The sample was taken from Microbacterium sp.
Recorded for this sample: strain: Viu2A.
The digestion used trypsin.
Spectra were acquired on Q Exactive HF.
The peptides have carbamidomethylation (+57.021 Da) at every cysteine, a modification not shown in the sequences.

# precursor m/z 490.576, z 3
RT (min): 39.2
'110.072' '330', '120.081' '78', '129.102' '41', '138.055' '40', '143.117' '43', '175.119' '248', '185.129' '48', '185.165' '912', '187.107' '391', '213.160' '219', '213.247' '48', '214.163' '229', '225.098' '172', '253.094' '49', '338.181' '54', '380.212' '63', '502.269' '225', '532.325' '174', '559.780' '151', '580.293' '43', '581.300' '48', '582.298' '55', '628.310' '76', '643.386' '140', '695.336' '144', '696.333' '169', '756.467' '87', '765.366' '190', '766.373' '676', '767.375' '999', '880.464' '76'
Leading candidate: DVHDERGEPLFR
Conf.: probable
Intensity explained: 27% | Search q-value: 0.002
Fragment assignments: 187.107 -> a2, 110.072 -> Imm-H, 175.119 -> y1, 502.269 -> y8^2+, 532.325 -> y4, 559.780 -> y9^2+, 120.081 -> Imm-F, 628.310 -> y10^2+